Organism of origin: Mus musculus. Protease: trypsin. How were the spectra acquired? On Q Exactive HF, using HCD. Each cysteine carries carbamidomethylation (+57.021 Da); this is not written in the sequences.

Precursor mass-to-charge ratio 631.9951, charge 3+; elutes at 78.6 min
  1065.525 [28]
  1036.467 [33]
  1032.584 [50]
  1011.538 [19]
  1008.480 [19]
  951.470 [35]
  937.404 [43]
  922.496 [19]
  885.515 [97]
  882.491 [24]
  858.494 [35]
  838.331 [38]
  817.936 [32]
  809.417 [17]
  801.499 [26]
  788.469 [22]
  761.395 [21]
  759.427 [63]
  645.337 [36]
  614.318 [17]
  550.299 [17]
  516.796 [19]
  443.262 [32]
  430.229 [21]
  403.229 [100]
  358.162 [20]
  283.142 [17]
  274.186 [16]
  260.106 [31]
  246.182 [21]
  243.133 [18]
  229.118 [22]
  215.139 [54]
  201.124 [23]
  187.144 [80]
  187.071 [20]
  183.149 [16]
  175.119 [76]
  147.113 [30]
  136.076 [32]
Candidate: MQINAEEVVVGDLVEVK, carrying a sodium ion in place of a proton (+21.982 Da) at an undetermined site
Chance of being right: 90%
Precursor neutral mass: 1892.963 Da
Identified fragments: 147.113: y1, 246.182: y2, 260.106: b2, 759.427: y7, 761.395: y14++, 809.417: y15-NH3++, 817.936: y15++, 838.331: b7, 858.494: y8, 937.404: b8, 1008.480: a9, 1036.467: b9